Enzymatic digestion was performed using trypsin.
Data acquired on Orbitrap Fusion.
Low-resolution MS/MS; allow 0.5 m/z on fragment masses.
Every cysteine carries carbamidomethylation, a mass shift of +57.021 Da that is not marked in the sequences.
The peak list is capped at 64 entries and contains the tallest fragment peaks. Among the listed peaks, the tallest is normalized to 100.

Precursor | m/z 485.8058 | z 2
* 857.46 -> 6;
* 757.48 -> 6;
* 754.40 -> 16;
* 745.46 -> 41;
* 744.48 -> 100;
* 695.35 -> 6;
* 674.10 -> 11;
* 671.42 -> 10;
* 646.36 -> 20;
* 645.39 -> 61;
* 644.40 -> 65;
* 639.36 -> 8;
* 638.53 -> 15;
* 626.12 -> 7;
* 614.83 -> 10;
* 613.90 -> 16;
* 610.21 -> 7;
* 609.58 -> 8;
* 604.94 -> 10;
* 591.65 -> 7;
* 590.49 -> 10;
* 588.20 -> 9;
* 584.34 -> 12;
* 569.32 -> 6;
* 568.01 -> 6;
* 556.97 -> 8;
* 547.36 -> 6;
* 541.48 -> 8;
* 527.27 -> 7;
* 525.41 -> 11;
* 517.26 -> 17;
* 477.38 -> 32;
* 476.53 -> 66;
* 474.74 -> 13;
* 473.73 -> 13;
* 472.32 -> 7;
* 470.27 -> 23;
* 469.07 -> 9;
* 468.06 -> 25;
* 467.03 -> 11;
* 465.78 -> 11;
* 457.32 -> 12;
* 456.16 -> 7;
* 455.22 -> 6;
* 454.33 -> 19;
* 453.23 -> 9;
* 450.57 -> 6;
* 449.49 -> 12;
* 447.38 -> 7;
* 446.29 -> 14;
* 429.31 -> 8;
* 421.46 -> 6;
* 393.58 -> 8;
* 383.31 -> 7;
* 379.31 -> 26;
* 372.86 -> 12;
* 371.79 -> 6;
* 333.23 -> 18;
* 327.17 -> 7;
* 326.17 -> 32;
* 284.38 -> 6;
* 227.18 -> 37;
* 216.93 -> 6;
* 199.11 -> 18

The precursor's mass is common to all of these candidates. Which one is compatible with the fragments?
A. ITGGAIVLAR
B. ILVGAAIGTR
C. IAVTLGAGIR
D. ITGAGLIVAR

B - ILVGAAIGTR. Compare the matched b and y ions: 2 for A, 16 for B, 6 for C and 3 for D.

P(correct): 99%
Peak labels: 199.11: a(2), 227.18: b(2), 326.17: b(3), 333.23: y(3), 372.86: y(8)++, 383.31: b(4), 429.31: y(4)-NH3 or y(9)++, 446.29: y(4), 454.33: b(5), 455.22: b(5) M+1, 476.53: parent-H2O++, 517.26: y(5), 525.41: b(6), 638.53: b(7), 645.39: y(7), 646.36: y(7) M+1, 695.35: b(8), 744.48: y(8), 745.46: y(8) M+1, 857.46: y(9)